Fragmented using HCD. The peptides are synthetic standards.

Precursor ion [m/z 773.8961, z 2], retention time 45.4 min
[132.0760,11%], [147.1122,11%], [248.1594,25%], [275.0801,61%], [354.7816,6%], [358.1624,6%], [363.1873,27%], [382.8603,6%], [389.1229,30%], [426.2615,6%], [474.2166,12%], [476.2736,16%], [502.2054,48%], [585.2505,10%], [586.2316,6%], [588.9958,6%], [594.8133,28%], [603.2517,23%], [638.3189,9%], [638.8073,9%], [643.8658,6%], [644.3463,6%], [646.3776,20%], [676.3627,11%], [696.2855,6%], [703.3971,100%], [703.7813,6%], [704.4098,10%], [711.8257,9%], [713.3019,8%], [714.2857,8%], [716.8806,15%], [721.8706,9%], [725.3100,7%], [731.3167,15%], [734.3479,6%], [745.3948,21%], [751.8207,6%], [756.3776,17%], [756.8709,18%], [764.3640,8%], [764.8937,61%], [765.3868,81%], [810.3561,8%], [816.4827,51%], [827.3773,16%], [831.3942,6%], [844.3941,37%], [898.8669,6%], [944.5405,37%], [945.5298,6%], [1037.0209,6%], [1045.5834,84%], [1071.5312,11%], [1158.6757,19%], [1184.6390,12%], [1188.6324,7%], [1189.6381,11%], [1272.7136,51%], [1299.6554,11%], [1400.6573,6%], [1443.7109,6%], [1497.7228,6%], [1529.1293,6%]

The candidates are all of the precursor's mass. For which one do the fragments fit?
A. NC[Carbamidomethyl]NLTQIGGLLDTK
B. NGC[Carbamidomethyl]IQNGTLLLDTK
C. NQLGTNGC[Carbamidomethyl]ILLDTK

Best fit: A
b and y ions that find a matching peak: 21 for A, 8 for B and 8 for C.

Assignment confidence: 99%
Peaks accounted for: 147.1122 (y1); 248.1594 (y2); 363.1873 (y3); 476.2736 (y4); 646.3776 (y6); 703.3971 (y7); 816.4827 (y8); 944.5405 (y9); 1045.5834 (y10); 1158.6757 (y11); 1272.7136 (y12); 716.8806 (y13²⁺); 275.0801 (b2); 389.1229 (b3); 502.2054 (b4); 603.2517 (b5); 731.3167 (b6); 844.3941 (b7); 1071.5312 (b10); 1299.6554 (b12); 1400.6573 (b13); 585.2505 (b5-H2O); 586.2316 (b5-NH3); 713.3019 (b6-H2O); 714.2857 (b6-NH3); 827.3773 (b7-NH3); 764.8937 (precursor-H2O²⁺); 765.3868 (precursor-NH3²⁺)